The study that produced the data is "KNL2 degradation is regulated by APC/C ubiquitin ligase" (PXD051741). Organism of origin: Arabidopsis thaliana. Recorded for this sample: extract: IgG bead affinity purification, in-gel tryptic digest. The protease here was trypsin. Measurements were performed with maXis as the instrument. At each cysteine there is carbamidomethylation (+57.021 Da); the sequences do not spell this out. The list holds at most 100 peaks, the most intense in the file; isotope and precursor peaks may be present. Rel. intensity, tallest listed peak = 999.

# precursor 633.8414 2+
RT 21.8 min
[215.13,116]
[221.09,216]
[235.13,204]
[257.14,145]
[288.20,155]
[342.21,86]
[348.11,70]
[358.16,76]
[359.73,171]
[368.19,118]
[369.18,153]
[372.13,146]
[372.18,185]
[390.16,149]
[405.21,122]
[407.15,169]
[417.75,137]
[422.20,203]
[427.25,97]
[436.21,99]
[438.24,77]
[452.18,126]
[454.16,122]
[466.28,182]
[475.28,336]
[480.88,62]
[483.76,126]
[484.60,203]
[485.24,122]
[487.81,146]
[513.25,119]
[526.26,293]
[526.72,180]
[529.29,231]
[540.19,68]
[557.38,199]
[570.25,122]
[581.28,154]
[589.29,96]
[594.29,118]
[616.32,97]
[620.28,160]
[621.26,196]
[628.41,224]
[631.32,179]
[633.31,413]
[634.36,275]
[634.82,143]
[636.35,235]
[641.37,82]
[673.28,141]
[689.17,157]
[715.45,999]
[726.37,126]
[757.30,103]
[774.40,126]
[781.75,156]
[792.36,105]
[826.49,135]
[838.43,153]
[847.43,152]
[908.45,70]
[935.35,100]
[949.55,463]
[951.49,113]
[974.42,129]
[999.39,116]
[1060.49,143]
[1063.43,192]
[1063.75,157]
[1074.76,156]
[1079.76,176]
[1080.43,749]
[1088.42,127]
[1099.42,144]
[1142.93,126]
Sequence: ESTPHSAVVALR (prob. 99%)
Modified residues: none
Calculated mass: 1265.6728 Da
Share of listed intensity explained: 22%
Bonds covered: 6 of 11
Precursor neutral mass: 1265.668 Da
Fragment annotation: 288.20 -> y2 | 417.75 -> y8-18(2+) | 466.28 -> y9-18(2+) | 475.28 -> y9(2+) | 557.38 -> y5 | 621.26 -> b6-18 | 628.41 -> y6 | 715.45 -> y7 | 908.45 -> b9 | 949.55 -> y9